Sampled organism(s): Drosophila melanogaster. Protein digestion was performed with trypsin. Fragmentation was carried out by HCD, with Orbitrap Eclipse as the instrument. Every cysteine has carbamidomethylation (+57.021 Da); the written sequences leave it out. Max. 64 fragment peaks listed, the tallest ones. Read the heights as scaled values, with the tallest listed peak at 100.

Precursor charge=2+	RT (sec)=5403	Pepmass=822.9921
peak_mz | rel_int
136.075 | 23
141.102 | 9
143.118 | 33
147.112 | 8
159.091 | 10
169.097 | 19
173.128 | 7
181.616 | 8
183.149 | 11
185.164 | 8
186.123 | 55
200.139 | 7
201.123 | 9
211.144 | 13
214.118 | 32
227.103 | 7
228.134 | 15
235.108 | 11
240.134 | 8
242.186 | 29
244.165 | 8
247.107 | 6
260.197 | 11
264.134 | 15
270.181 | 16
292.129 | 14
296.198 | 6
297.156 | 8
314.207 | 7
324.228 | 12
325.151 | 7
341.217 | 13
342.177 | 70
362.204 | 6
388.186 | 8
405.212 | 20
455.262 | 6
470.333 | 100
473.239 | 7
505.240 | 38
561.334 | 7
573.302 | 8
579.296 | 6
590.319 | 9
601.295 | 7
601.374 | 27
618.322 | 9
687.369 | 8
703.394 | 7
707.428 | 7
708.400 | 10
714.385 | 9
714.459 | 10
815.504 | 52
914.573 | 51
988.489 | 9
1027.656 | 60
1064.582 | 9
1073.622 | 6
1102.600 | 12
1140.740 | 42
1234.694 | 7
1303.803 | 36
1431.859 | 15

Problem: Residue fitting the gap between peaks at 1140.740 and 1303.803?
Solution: That is a gap of 163.063, so it matches tyrosine (Y) (residue mass 163.063).

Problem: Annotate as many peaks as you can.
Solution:
| m/z | ion |
|---|---|
| 147.112 | y1 |
| 260.197 | y2 |
| 470.333 | y4 |
| 601.374 | y5 |
| 714.459 | y6 |
| 815.504 | y7 |
| 914.573 | y8 |
| 1027.656 | y9 |
| 1140.740 | y10 |
| 1303.803 | y11 |
| 1431.859 | y12 |
| 214.118 | b2 |
| 342.177 | b3 |
| 505.240 | b4 |
| 618.322 | b5 |
| 242.186 | y2-18 |
| 707.428 | y12-18(2+) |
| 325.151 | b3-17 |
| 601.295 | b5-17 |
| 714.385 | b6-17 |
| 186.123 | a2 |
| 173.128 | internal-VT-28 |
| 183.149 | internal-PI-28 |
| 200.139 | internal-VQ-28 |
| 201.123 | internal-VT |
| 211.144 | internal-PI |
| 228.134 | internal-VQ |
| 264.134 | internal-QY-28 |
| 292.129 | internal-QY |
| 296.198 | internal-LVT-18 |
| 314.207 | internal-LVT |
| 324.228 | internal-PIL |
| 405.212 | internal-QYI |
| 136.075 | imm(Y) |

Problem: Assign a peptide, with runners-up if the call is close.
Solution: NVQYILVTLMPILK - almost certain, 99%

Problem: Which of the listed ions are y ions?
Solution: y1, y2, y4, y5, y6, y7, y8, y9, y10, y11 and y12.

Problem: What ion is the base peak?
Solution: It is y4 at m/z 470.333: the last 4 residues (PILK), charge 1+.